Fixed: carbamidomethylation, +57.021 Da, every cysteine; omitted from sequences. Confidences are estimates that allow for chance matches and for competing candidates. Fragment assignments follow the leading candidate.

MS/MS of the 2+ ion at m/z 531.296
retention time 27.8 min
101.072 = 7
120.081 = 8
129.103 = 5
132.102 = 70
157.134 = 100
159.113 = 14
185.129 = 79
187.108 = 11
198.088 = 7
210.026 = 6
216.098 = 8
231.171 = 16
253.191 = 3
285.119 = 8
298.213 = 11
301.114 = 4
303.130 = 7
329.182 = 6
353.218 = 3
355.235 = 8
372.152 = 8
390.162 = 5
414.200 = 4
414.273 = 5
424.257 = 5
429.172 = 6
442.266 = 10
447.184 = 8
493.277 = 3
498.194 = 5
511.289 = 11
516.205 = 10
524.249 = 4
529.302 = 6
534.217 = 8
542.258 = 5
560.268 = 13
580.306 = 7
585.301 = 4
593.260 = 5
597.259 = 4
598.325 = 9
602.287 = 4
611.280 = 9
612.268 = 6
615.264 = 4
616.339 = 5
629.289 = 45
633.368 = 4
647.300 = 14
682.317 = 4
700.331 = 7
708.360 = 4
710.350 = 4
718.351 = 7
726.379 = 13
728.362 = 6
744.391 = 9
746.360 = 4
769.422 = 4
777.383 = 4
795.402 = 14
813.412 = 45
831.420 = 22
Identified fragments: 132.10 (y1+), 231.17 (y2+), 185.13 (b2+), 298.21 (b3+), 355.24 (b4+), 442.27 (b5+), 529.30 (b6+), 744.39 (b8+), 831.42 (b9+), 424.26 (b5-H2O+), 511.29 (b6-H2O+), 598.33 (b7-H2O+), 726.38 (b8-H2O+), 813.41 (b9-H2O+), 157.13 (a2+), 414.27 (a5+), 159.11 (internal SV-CO), 187.11 (internal SV), 198.09 (internal SQ-H2O), 216.10 (internal SQ), 285.12 (internal SSQ-H2O), 303.13 (internal SSQ), 390.16 (internal SSSQ), 101.07 (imm. Q)
Proposed sequence: AIIGSSSQSVL, firm
Chemical formula: C45H80N12O17 | Bond coverage: 8 of 10 | Protein: Cyst specific protein CSP 21, putative (ACA1_075240, L8HFK9) | Residues: 145-155 | Organism: Acanthamoeba castellanii | Observed mass: 1060.577 Da

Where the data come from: The sample analysed here came from Acanthamoeba castellanii str. Neff. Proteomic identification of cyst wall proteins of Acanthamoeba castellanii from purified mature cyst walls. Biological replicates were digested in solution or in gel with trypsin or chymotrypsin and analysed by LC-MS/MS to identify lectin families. Sample conditions: strain: Neff; material: purified mature cyst walls. enzyme=trypsin.